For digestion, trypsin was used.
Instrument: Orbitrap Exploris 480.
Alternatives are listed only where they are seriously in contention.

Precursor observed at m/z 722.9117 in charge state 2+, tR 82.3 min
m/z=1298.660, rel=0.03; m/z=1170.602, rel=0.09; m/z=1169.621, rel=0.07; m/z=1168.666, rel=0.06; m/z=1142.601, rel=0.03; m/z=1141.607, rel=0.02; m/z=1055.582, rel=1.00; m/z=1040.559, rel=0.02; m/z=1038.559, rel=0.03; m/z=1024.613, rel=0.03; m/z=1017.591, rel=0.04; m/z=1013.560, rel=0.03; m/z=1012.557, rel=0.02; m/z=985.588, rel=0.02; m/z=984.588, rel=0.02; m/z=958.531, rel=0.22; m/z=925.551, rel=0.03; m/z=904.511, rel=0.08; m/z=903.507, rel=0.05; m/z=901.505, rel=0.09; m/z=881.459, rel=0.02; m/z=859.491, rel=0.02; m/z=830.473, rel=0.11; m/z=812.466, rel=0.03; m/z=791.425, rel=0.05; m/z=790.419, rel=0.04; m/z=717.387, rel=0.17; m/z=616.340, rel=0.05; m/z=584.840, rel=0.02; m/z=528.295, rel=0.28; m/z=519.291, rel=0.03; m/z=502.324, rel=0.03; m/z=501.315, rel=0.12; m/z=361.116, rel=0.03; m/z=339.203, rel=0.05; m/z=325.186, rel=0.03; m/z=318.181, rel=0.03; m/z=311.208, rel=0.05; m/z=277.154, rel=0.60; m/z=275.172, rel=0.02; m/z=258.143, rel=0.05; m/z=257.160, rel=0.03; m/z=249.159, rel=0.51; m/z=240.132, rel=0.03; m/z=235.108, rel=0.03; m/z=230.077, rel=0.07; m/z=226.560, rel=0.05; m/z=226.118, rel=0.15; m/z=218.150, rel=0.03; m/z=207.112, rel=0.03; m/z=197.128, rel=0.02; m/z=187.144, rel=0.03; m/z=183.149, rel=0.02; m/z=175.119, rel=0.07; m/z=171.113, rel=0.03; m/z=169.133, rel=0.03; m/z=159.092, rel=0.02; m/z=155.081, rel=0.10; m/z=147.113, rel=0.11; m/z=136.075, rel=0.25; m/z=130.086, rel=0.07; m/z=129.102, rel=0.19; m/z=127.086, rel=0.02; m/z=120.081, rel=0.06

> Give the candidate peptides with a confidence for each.
  IYIPGALTDNVLR (confident, 99%)

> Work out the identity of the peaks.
{"175.119": "y1 +R", "501.315": "y4 +NVL", "616.340": "y5 +D", "717.387": "y6 +T", "830.473": "y7 +L", "901.505": "y8 +A", "958.531": "y9 +G", "1055.582": "y10 +P", "528.295": "y10++", "1168.666": "y11 +I", "584.840": "y11++", "277.154": "b2 +IY", "812.466": "y7-H2O", "1038.559": "y10-NH3", "519.291": "y10-H2O++", "249.159": "a2", "127.086": "internal PG-CO", "155.081": "internal PG", "226.118": "internal PGA", "230.077": "internal DN", "339.203": "internal IPGA", "136.075": "imm Y"}

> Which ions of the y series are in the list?
y1, y4, y5, y6, y7, y8, y9, y10 and y11.

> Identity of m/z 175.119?
The identity of the m/z 175.119 peak is y1: the last residue (R), charge 1+.

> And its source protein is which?
Uncharacterized protein (Ferpe_0543, H9UAY8), residues 249 to 261.